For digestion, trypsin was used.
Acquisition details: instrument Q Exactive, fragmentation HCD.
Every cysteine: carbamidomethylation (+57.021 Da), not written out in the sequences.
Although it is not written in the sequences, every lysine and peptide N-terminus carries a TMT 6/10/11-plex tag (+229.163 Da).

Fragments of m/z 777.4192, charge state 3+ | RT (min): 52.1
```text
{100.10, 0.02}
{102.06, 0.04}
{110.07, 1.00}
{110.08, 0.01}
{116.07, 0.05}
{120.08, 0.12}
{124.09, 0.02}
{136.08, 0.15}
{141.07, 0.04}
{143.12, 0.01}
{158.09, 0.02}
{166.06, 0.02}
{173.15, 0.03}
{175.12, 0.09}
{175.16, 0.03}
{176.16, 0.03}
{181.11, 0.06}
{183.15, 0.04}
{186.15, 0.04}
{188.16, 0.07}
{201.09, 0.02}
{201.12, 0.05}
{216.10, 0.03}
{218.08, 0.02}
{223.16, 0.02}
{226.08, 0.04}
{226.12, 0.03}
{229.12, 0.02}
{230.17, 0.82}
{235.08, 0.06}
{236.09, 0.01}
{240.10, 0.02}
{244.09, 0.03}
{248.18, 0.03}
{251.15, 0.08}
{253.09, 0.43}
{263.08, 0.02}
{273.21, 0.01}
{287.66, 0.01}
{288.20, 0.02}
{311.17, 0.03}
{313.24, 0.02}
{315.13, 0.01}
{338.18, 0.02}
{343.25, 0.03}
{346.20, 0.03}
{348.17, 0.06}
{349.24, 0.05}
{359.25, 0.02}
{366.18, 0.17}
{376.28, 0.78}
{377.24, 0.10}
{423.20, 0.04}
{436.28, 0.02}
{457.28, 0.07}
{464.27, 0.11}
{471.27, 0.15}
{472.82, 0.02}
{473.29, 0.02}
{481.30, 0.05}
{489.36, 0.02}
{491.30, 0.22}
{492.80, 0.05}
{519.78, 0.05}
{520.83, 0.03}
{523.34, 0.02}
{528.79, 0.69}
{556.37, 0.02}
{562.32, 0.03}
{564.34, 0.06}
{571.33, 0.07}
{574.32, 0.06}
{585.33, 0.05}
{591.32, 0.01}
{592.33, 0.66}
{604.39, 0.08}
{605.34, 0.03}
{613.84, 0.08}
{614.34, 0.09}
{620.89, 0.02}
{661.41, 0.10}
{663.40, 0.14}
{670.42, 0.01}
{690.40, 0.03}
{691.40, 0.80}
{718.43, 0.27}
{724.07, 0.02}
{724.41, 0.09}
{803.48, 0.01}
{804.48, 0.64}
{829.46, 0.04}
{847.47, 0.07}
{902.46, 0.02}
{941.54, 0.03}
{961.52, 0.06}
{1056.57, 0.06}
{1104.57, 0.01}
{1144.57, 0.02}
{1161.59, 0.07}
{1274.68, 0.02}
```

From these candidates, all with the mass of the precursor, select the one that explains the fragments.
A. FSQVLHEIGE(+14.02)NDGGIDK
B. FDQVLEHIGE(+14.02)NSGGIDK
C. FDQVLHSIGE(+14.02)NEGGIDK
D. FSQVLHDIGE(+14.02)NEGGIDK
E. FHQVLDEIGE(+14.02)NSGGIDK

Choice D (FSQVLHDIGE(+14.02)NEGGIDK). How many b and y ions match? 12 for A, 7 for B, 15 for C, 21 for D and 6 for E.

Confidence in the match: highly likely
Peak labels:
110.07  imm. H
230.17  whole tag
691.40  b4+
376.28  y1+
528.79  b7++
592.33  b3+
804.48  b5+
253.09  internal HD
718.43  y5+
491.30  y2+
366.18  internal LHD
471.27  b6++
663.40  a4+
120.08  imm. F
464.27  b2+
661.41  y4+
377.24  b1+
614.34  b9++ iso1
613.84  b9++
251.15  internal LH
604.39  y3+
1161.59  y9+
847.47  y6+
961.52  y7+
574.32  b3-H2O+
1056.57  b7+
564.34  a3+
201.12  internal DI-CO
519.78  b7-H2O++
585.33  b8++
349.24  a1+
102.06  imm. E
423.20  internal HDIG
829.46  y6-H2O+
226.08  internal NE-H2O
244.09  internal NE
216.10  internal SQ
941.54  b6+
201.09  internal GE(+14.02)
1274.68  y10+
223.16  internal LH-CO
229.12  internal DI
359.25  y1-NH3+
473.29  y2-H2O+
436.28  a2+
1144.57  y9-NH3+
315.13  internal GE(+14.02)N
1104.57  y8+